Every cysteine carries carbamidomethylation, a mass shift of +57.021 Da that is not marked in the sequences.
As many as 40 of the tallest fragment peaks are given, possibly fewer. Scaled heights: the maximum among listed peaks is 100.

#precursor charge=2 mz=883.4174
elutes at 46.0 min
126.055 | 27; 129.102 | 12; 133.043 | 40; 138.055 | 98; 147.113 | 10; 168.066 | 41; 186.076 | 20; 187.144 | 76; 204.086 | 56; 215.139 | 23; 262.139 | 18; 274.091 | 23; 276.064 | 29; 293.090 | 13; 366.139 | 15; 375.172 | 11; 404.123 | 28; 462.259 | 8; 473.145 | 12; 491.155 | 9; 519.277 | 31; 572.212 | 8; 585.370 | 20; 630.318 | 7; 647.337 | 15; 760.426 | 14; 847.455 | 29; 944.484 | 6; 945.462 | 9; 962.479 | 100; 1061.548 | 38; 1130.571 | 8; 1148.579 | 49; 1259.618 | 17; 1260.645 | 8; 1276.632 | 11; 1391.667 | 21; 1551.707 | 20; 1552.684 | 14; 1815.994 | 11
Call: TICDQSVN(deam)SLQGSIDK
Estimated confidence: 0.99
Chemical formula: C71H120N20O30S
Intensity explained: 63%
Bond coverage: 13 of 15
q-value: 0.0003
Source protein: Complement C3 (LOC127354389, A0A8C4HN87)
Assigned peaks:
- 962.479: y(9)+
- 187.144: a(2)+
- 1148.579: y(11)+
- 133.043: immonium C(cam)
- 1061.548: y(10)+
- 519.277: y(5)+
- 276.064: internal CD
- 847.455: y(8)+
- 404.123: internal CDQ
- 215.139: b(2)+
- 1391.667: y(13)+
- 1551.707: y(14)+
- 262.139: y(2)+
- 1259.618: y(12)-NH3+
- 647.337: y(6)+
- 760.426: y(7)+
- 129.102: y(1)-H2O+
- 375.172: b(3)+
- 1276.632: y(12)+
- 147.113: y(1)+
- 945.462: y(9)-NH3+
- 491.155: internal CDQS
- 462.259: y(4)+
- 1130.571: y(11)-H2O+
- 630.318: y(6)-NH3+

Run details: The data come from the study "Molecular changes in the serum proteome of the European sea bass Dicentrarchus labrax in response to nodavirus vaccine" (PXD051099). Organism: Dicentrarchus labrax. The proteins underwent trypsin digestion. Instrument used: Orbitrap Exploris 480.